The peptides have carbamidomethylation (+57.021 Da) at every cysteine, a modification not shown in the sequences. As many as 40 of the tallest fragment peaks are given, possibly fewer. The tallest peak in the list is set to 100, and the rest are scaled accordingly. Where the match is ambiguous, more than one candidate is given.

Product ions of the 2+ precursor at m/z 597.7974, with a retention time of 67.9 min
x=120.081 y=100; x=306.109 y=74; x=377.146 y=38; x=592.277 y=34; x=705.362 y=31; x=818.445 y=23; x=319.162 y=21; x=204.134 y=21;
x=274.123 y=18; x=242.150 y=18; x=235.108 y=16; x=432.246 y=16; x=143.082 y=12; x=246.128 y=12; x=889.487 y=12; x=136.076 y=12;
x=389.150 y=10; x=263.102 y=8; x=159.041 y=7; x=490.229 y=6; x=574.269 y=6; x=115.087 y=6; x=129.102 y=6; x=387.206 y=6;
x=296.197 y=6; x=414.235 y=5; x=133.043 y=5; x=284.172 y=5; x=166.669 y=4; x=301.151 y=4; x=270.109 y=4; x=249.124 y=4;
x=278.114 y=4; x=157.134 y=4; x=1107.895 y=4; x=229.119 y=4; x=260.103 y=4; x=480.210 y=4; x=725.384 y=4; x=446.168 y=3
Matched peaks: 204.134 = y2 +GK | 319.162 = y3 +D | 432.246 = y4 +L | 592.277 = y5 +C | 705.362 = y6 +L | 818.445 = y7 +L | 889.487 = y8 +A | 159.041 = b1 +[+43.0058]-D | 306.109 = b2 +F | 377.146 = b3 +A | 490.229 = b4 +L | 129.102 = y1-H2O | 301.151 = y3-H2O | 414.235 = y4-H2O | 574.269 = y5-H2O | 278.114 = a2 | 229.119 = internal-LD | 246.128 = internal-LC-CO | 274.123 = internal-LC | 387.206 = internal-LLC | 389.150 = internal-CLD | 446.168 = internal-CLDG | 120.081 = immonium F | 133.043 = immonium C(cam)
Interpretation: [+43.0058]-DFALLCLDGK, secure, 99%
PTMs: carbamylation on the N-terminus
Elemental formula: C52H83N13O17S
Mass error: +4.3 ppm
Explained intensity: 80%
Cleavages seen: 8 of 9
Protein: Lactotransferrin (LTF, P02788)
Location: 589-598
Neutral mass: 1193.580 Da
Order not fixed by the main ion series: G9-K10

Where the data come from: The sample is from Homo sapiens. Recorded for this sample: clinical group: histologically normal; time: adult; material: kidney; extract: basic reversed-phase peptide fractionation; method: basic reversed-phase fractionation, LTQ Orbitrap Velos; fraction: 18. Precursors were fragmented using HCD.